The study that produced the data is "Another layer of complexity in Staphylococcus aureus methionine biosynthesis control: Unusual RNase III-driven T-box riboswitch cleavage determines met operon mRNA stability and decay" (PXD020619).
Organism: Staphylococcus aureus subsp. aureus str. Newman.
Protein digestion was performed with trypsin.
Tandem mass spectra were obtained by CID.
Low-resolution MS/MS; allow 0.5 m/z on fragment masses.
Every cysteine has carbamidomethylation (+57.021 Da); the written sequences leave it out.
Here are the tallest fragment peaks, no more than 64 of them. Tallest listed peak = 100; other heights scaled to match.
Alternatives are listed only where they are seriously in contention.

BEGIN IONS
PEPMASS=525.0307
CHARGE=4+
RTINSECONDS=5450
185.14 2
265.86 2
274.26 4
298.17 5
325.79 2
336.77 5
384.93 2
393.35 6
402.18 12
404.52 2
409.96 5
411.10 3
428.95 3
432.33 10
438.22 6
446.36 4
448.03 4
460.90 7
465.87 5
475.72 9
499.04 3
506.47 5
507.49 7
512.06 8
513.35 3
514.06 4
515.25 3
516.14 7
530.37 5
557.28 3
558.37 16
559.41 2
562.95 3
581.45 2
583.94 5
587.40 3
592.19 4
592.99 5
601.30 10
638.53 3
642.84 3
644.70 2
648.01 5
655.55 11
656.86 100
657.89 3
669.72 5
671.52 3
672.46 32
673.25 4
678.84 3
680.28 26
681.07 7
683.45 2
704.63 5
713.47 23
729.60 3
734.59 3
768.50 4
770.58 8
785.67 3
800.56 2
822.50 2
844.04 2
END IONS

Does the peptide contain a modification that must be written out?
Yes, this peptide carries a heavy SILAC label on K1, a heavy SILAC label on R7 and a heavy SILAC label on K16.

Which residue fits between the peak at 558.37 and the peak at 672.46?
For a gap of 114.09, the match is asparagine (N), with residue mass 114.04.

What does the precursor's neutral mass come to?
2096.094 Da, found by subtracting 1.00728 from the m/z and multiplying the difference by 4.

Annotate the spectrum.
- 558.37: y4
- 559.41: y4 isotope
- 655.55: y10++
- 656.86: b10++
- 672.46: y5
- 713.47: b11++
- 770.58: b12++

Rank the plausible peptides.
K(+8)LFDEFR(+10)ETQINFQQK(+8) 99%

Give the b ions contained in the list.
b10, b11 and b12.

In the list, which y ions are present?
y4, y5 and y10.

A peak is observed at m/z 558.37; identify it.
The signal at m/z 558.37 is annotated y4: the last 4 residues (FQQK), charge 1+.

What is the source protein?
UPF0342 protein NWMN_1737 (NWMN_1737, A6QI27), residues 40 to 55.